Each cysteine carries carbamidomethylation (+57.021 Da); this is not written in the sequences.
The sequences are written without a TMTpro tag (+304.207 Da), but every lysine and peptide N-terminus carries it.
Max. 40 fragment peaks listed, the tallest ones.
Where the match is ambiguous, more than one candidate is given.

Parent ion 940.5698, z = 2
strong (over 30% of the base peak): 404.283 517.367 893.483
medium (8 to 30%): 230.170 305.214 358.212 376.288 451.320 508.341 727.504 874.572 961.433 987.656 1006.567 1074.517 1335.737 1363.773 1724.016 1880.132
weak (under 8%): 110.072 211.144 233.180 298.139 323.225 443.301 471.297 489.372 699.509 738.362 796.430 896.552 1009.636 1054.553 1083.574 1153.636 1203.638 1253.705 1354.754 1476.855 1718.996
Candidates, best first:
#1 VIPIFIPQCGK - very strong, 99%
Mods: only the fixed ones
Elemental formula: C76[13C]14H148N16[15N]4O20S
Calculated monoisotopic mass: 1879.1251 Da
Share of listed intensity explained: 79%
Bonds covered: 8 of 10
Protein: alcohol dehydrogenase (LOC103066617, A0A9F2R5F7)
Species: Python bivittatus
Precursor neutral mass: 1879.125 Da
Residues whose order the peaks leave open: P3-I4, Q8-C9
Identified fragments: y1 = 451.320, y2 = 508.341, y4 = 796.430, y5 = 893.483, y6 = 1006.567, y7 = 1153.636, y9 = 1363.773, y10 = 1476.855, b1 = 404.283, b2 = 517.367, b4 = 727.504, b5 = 874.572, b6 = 987.656, a1 = 376.288, a2 = 489.372, a4 = 699.509, precursor = 1880.132, internal IP = 211.144, internal PIF = 358.212, internal IPIF = 471.297, cleaved tag = 305.214

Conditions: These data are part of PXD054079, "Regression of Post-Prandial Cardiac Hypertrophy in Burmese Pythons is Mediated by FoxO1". Organism(s): Python bivittatus. Recorded for this sample: material: heart ventricle tissue; mixed: pooled feeding timepoints (TMT multiplex). Proteins were digested with trypsin. MS/MS acquired on Q Exactive HF-X. Fragments with a clear isotope pattern were recalculated as singly charged ions.